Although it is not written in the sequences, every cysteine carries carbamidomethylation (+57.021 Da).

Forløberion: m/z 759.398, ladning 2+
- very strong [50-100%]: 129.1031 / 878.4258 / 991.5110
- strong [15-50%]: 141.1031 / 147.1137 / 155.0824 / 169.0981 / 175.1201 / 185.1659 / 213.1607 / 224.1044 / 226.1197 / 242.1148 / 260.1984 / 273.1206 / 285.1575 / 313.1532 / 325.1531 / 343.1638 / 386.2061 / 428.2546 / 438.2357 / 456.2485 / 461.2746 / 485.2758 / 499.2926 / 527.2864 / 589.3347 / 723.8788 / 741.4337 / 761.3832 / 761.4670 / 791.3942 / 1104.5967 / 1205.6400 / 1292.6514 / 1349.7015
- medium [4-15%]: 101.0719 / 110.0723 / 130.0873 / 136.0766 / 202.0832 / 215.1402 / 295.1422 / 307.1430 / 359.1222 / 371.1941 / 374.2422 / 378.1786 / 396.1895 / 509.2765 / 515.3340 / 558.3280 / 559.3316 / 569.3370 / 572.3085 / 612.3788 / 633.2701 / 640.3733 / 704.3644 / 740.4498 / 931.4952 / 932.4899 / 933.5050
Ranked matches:
1) APGSTLISSDQSNLK - high, 99%
Modified residues: none
Formula: C63H108N18O25
Calculated monoisotopic mass: 1516.7733 Da
Intensity explained: 67%
Bond coverage: 14 of 14
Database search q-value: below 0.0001
Protein: Triglyceride lipase (CAALFM_CR02570CA, Q59LU6)
Position in protein: 17-31
Protein's organism: Candida albicans
Measured neutral mass: 1516.781 Da
Peak identities: [(147.11, "y1 +K"), (260.20, "y2 +L"), (374.24, "y3 +N"), (461.27, "y4 +S"), (589.33, "y5 +Q"), (704.36, "y6 +D"), (791.39, "y7 +S"), (878.43, "y8 +S"), (991.51, "y9 +I"), (1104.60, "y10 +L"), (1205.64, "y11 +T"), (1349.70, "y13 +GS"), (723.88, "y14++ +P"), (169.10, "b2 +AP"), (226.12, "b3 +G"), (313.15, "b4 +S"), (527.29, "b6 +TL"), (640.37, "b7 +I"), (129.10, "y1-H2O"), (130.09, "y1-NH3"), (572.31, "y5-NH3"), (295.14, "b4-H2O"), (396.19, "b5-H2O"), (509.28, "b6-H2O"), (141.10, "a2"), (285.16, "a4"), (499.29, "a6"), (612.38, "a7"), (155.08, "internal-PG"), (202.08, "internal-SN"), (215.14, "internal-TL"), (224.10, "internal-PGS-H2O"), (242.11, "internal-PGS"), (343.16, "internal-PGST"), (456.25, "internal-PGSTL"), (569.34, "internal-PGSTLI"), (101.07, "imm(Q)")]

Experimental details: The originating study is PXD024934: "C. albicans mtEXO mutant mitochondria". Organism: Candida albicans. Sample details: material: isolated mitochondria; extract: FASP trypsin digest. Protease: trypsin. Instrument used: LTQ Orbitrap Elite. Fragmentation used: HCD.